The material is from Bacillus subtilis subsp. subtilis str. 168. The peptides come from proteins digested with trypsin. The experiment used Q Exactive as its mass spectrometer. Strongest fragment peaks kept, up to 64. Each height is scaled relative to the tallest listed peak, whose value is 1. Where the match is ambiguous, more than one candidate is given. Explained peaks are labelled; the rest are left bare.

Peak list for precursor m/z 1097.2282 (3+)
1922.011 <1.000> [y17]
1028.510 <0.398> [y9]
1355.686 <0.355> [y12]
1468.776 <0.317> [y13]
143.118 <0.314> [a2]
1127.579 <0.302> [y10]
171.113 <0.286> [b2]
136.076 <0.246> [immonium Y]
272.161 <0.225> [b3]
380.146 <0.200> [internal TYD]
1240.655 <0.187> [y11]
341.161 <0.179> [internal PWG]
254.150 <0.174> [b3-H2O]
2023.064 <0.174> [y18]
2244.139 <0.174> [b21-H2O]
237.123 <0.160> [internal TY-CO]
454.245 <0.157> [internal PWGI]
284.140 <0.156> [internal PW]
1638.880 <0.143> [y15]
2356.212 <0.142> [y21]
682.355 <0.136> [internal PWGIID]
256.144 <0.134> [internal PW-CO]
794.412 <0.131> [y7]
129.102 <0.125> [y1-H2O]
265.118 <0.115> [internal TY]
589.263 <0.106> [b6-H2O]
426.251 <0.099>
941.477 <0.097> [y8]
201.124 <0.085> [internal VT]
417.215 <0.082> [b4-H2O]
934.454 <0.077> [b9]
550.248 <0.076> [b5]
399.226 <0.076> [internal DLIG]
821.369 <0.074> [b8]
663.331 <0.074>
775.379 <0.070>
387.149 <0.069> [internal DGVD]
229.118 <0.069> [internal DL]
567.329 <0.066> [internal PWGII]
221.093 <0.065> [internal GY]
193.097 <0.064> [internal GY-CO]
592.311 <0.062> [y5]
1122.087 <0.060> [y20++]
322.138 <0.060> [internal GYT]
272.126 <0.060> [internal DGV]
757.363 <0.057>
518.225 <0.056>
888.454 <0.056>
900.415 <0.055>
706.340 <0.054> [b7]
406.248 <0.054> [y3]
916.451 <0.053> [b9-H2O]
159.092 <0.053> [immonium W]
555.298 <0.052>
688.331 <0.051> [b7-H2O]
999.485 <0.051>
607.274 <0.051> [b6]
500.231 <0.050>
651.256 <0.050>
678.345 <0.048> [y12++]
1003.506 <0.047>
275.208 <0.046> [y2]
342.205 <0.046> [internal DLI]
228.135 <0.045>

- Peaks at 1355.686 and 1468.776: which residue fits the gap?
  Observed difference: 113.090. Matching residue: leucine or isoleucine (L/I). Residue mass: 113.084.

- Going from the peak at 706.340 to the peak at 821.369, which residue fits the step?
  Subtraction gives 115.029, which matches the residue mass of aspartate (D) (115.027).

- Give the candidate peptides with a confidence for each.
  1. AVTYDGVDLIGYTPWGIIDIVSFTTGEMKK (prob. 99%)

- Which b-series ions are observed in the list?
  b2, b3, b5, b6, b7, b8 and b9.

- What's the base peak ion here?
  m/z 1922.011 is due to y17, that is, the last 17 residues (PWGIIDIVSFTTGEMKK), charge 1+.

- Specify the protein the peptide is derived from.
  Aryl-phospho-beta-D-glucosidase BglA (bglA, P42973), residues 411 to 440.